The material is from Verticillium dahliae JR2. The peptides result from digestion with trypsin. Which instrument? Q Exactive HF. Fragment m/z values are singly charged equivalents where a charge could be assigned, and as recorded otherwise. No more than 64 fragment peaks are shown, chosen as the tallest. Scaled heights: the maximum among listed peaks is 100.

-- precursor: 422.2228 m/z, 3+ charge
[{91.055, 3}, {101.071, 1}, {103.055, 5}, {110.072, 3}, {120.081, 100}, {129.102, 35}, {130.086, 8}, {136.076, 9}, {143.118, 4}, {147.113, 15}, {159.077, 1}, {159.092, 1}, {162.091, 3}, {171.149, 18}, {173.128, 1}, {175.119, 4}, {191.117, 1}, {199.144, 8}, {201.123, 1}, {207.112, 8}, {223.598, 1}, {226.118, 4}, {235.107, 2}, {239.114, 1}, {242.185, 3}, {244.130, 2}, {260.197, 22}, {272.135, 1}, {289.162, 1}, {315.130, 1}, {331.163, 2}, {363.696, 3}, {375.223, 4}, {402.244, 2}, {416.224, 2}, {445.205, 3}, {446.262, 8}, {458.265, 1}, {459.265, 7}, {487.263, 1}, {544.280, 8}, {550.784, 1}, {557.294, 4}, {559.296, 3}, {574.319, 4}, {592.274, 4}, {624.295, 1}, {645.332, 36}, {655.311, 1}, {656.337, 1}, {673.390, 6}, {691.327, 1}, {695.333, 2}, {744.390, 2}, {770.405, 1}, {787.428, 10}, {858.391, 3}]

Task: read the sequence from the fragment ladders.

The uncharged mass of the precursor at m/z 422.2228 (3+) is 1263.647 Da.

Here is the y series, read from the C-terminus and starting from water plus a proton (19.018):
y1 147.113: +128.095 = K
y2 260.197: +113.084 = L/I
y3 375.223: +115.026 = D
y4 446.262: +71.039 = A
y5 574.319: +128.057 = Q
y6 673.390: +99.071 = V
y7 787.428: +114.038 = N
Subtracting the last y ion from MH+: 477.23 = a gap of unknown composition

b fragments, read from the N-terminus, starting with one proton (1.007):
b2 235.107: +234.100 = a gap that could be A + Y, or F + S, or H + P
b? 592.274: +357.167 = a gap of unknown composition

The complement of y 787.428 lies 243.13 from b 235.107: a gap that could be D + K, or R + S

Together the steps give (234.100 Da)(243.13 Da)NVQADLK, with each open stretch written as its mass. L = Leu or Ile.

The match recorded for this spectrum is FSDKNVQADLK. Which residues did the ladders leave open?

234.100: FS, 234.100 by calculation
243.13: DK, 243.122 by calculation
The peptide's calculated mass is 1263.646 Da.

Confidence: secure, 99%
Annotation:
  120.081 imm(F)
  129.102 y1-H2O
  260.197 y2
  147.113 y1
  787.428 y7
  130.086 y1-NH3
  207.112 a2
  446.262 y4
  673.390 y6
  557.294 y5-NH3
  592.274 b5
  375.223 y3
  574.319 y5
  559.296 y10++
  445.205 int. SDKN
  242.185 y2-H2O
  331.163 int. SDK
  244.130 int. DK
  235.107 b2
  416.224 precursor-H2O+++
  458.265 y8++
  101.071 imm(Q)
  315.130 int. QAD
  550.784 y10-NH3++
  770.405 y7-NH3